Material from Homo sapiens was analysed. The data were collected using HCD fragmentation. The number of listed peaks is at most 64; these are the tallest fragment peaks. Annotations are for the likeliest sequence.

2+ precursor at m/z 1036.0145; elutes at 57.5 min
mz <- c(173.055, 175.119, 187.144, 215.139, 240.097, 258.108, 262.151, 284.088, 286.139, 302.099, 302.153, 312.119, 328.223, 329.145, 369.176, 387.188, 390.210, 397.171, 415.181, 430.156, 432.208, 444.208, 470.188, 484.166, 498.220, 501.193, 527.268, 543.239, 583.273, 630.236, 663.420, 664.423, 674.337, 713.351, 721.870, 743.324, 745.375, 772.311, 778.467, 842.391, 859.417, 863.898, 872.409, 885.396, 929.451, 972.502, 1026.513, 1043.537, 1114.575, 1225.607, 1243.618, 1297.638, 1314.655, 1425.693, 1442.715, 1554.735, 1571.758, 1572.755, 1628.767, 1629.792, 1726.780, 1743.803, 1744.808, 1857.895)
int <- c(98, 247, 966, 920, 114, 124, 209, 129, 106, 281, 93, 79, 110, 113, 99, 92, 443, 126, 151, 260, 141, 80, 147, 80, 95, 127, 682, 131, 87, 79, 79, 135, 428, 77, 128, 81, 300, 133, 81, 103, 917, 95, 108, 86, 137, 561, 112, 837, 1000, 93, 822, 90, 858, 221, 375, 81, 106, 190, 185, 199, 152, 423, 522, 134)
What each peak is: {"1114.575": "y10", "187.144": "a2", "215.139": "b2", "859.417": "y7", "1314.655": "y12", "1043.537": "y9", "1243.618": "y11", "527.268": "y4", "972.502": "y8", "1744.808": "y16 M+1", "390.210": "y3", "674.337": "y5", "1743.803": "y16", "1442.715": "y13", "745.375": "y6", "302.099": "N(+0.98)GE internal", "430.156": "N(+0.98)GEQ internal", "175.119": "y1", "1425.693": "y13-NH3", "262.151": "y2", "1572.755": "y14 M+1", "1628.767": "y15", "1726.780": "y16-NH3", "415.181": "LN(+0.98)GE internal", "284.088": "N(+0.98)GE-H2O internal", "258.108": "EQ internal", "240.097": "EQ-H2O internal", "329.145": "EQA internal", "1026.513": "y9-NH3", "328.223": "b3", "872.409": "y16^2+", "1571.758": "y14", "286.139": "LN(+0.98)G internal", "842.391": "y7-NH3", "173.055": "N(+0.98)G internal", "863.898": "y16-NH3^2+", "1225.607": "y11-H2O", "1297.638": "y12-NH3", "1554.735": "y14-NH3", "713.351": "y13-NH3^2+"}
Match: TLLN(+0.98)GEQAEAAINAFHQSR, near certain
Elemental formula: C88H139N27O31
Calculated mass: 2070.0130 Da
Error: +0.7 ppm
Protein's organism: Homo sapiens
Neutral mass: 2070.014 Da